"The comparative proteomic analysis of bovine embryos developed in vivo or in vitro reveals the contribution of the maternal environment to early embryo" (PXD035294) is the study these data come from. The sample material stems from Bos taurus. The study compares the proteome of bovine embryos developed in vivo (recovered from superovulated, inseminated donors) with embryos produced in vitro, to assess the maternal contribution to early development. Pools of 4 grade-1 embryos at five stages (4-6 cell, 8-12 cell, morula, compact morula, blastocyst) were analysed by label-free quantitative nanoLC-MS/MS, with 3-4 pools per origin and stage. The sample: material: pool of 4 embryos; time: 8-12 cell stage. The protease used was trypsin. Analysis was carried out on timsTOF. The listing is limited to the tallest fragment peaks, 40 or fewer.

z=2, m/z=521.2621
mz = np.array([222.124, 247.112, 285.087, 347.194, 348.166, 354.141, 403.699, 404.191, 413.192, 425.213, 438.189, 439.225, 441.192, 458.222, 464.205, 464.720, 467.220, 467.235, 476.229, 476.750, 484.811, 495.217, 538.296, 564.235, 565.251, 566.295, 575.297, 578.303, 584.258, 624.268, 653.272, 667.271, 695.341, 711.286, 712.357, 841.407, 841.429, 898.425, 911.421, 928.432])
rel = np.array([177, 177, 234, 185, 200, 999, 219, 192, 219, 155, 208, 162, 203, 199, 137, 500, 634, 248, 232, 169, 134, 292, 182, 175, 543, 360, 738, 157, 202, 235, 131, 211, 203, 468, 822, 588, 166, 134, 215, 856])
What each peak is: 347.19 = y3, 348.17 = b6++, 354.14 = internal SEH, 439.23 = a4, 458.22 = y4-H2O, 464.72 = y8++, 467.22 = b4, 476.23 = y4, 495.22 = internal EHVE, 538.30 = a5, 566.30 = b5, 575.30 = y5, 695.34 = b6, 712.36 = y6, 841.41 = y7, 911.42 = y8-NH3, 928.43 = y8
Potential peptides:
1. ISEHVEEAK (99%)
Molecular formula: C44H72N12O17 | Monoisotopic mass: 1040.5138 Da | Precursor mass error: -4.0 ppm | Cleavages seen: 6 of 8 | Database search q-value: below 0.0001 | Source protein: Syntaxin-3 (STX3, A0AAA9TUV7) | Location: 49-57 | Species: Bos taurus | Observed mass: 1040.510 Da